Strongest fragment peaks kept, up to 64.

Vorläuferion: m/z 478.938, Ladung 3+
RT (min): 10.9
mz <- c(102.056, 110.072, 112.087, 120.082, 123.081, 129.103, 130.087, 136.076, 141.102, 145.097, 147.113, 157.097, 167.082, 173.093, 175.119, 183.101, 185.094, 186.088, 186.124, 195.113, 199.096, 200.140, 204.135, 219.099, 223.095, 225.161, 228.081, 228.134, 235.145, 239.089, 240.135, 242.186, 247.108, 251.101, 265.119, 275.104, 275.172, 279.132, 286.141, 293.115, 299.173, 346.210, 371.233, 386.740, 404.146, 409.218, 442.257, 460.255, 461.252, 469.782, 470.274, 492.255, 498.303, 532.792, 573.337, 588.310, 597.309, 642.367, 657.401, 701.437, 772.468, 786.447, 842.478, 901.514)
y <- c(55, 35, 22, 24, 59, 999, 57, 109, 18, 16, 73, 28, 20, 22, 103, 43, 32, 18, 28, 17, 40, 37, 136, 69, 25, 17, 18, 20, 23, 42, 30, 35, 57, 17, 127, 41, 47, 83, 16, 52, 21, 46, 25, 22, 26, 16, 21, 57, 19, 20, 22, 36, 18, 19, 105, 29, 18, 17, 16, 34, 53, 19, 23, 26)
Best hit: LKEYEAKLNAAGK
Confidence: 0.99
Other candidates: none found
PTMs: none
Share of listed intensity explained: 59%
Source protein: ATP synthase subunit b (atpF, A0A0K2GI75)
Residues: 64-76
Precursor neutral mass: 1433.792 Da
Residues whose order the peaks leave open: L1-K2
Peak assignments: 102.056 imm. E; 129.103 y1-H2O; 130.087 y1-NH3; 136.076 imm. Y; 147.113 y1; 186.124 y2-H2O; 204.135 y2; 225.161 b2-NH3; 242.186 b2; 275.172 y3; 299.173 internal LNA; 346.210 y4; 371.233 b3; 386.740 y8++; 442.257 y9-H2O++; 460.255 y5; 532.792 y10++; 573.337 y6; 588.310 y11-H2O++; 597.309 y11++; 701.437 y7; 772.468 y8; 901.514 y9

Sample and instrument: The sample is from Nitrospira moscoviensis. Digestion: trypsin. Instrument of acquisition: Q Exactive.